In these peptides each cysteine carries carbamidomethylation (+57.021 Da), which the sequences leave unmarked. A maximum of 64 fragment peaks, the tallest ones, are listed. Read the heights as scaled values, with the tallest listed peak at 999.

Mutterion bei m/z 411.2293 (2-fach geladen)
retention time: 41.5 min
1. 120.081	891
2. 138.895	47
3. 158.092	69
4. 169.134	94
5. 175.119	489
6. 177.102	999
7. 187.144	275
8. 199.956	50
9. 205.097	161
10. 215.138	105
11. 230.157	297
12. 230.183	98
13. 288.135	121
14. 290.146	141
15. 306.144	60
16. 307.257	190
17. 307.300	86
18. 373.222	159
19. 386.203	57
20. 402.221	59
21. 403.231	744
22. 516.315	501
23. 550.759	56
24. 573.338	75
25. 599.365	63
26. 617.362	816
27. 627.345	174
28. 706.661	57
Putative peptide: GFTLLDR
Probability correct: 99%
Lower-ranked matches: none found
PTMs: none | Theoretical neutral mass: 820.4443 Da | Precursor mass error: -0.3 ppm | Intensity explained: 79% | Cleavages seen: 5 of 6 | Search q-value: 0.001 | Source protein: Putative catalytically inactive chitinase-like lectins (V5ICA0) | Protein positions: 292-298
Peak labels:
immonium F: 120.081
y(1)-NH3: 158.092
y(1): 175.119
a(2): 177.102
internal TL-CO: 187.144
b(2): 205.097
internal TL: 215.138
b(3)-H2O: 288.135
y(2): 290.146
b(3): 306.144
y(3)-NH3: 386.203
precursor-H2O²⁺: 402.221
y(3): 403.231
y(4): 516.315
y(5): 617.362

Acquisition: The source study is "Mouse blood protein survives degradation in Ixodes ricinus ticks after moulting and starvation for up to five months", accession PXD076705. Organism(s): Ixodes ricinus. Conditions of this sample: material: whole tick protein extract (pooled ticks). Cleavage enzyme: trypsin. The mass spectrometer used was Q Exactive HF, with HCD as the fragmentation method.